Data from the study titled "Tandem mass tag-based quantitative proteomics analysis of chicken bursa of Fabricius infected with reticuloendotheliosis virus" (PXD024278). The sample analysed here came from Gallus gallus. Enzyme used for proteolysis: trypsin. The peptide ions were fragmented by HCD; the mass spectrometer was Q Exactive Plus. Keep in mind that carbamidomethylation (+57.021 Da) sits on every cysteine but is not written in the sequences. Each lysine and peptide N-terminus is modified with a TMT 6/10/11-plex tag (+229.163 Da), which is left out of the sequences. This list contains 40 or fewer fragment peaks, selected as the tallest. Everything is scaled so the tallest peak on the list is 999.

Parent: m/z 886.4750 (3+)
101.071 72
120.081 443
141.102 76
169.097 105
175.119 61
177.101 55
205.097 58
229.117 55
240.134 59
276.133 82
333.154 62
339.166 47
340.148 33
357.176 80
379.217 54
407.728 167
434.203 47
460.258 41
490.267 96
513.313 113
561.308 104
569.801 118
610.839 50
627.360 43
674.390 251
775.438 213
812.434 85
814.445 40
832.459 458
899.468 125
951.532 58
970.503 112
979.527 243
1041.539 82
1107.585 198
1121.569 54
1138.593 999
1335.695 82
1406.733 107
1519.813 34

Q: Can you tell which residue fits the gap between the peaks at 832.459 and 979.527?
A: The peaks are 147.068 apart, matching phenylalanine (F) with residue mass 147.068.

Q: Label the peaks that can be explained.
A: {"101.071": "Q immonium", "120.081": "F immonium", "141.102": "internal-PA-CO", "169.097": "internal-PA", "175.119": "y1", "177.101": "internal-GF-CO", "205.097": "internal-GF", "229.117": "internal-ID", "240.134": "internal-PAA", "276.133": "internal-FQ", "333.154": "internal-GFQ", "357.176": "internal-QID", "434.203": "internal-TGFQ", "460.258": "b2", "513.313": "y4", "561.308": "b3", "569.801": "y11++", "627.360": "y5", "674.390": "b4", "775.438": "b5", "812.434": "y7", "814.445": "b6-H2O", "832.459": "b6", "899.468": "y8", "951.532": "a7", "970.503": "y9", "979.527": "b7", "1041.539": "y10", "1107.585": "b8", "1121.569": "y11-NH3", "1138.593": "y11", "1335.695": "b10", "1406.733": "b11", "1519.813": "b12"}

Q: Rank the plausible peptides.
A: TETITGFQIDAIPAASGQNPIQR, probability 0.99

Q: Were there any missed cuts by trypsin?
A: None.